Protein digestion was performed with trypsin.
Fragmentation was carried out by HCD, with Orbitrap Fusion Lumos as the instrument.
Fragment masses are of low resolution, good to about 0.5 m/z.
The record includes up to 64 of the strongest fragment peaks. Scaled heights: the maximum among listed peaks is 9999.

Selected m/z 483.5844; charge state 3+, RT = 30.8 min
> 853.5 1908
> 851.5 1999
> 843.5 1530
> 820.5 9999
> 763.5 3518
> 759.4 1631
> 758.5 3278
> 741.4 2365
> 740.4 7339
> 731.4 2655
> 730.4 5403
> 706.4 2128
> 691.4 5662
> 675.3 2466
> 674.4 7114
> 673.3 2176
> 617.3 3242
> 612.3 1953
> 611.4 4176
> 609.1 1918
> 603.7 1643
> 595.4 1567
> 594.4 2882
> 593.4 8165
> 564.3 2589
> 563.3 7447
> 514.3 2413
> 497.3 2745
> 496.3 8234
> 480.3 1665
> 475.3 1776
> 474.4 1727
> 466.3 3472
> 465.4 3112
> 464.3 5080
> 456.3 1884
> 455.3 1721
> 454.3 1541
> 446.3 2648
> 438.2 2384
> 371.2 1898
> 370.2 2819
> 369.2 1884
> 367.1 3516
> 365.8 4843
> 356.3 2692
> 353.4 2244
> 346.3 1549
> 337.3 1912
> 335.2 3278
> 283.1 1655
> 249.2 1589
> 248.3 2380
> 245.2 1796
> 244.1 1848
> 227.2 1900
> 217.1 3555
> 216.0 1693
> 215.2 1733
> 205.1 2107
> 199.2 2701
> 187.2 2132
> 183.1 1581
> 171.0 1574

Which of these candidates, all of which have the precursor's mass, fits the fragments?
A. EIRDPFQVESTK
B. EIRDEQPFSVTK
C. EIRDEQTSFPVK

Option A. Count the b and y ions that match: 10 for A, 4 for B and 4 for C.

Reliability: almost certain
Ions assigned: 248.3 (y2) | 335.2 (y3) | 464.3 (y4) | 563.3 (y5) | 691.4 (y6) | 346.3 (y6^2+) | 514.3 (b4) | 611.4 (b5) | 758.5 (b6) | 446.3 (y4-H2O) | 496.3 (b4-H2O) | 593.4 (b5-H2O) | 215.2 (a2) | 564.3 (y5 isotope) | 612.3 (b5 isotope) | 759.4 (b6 isotope)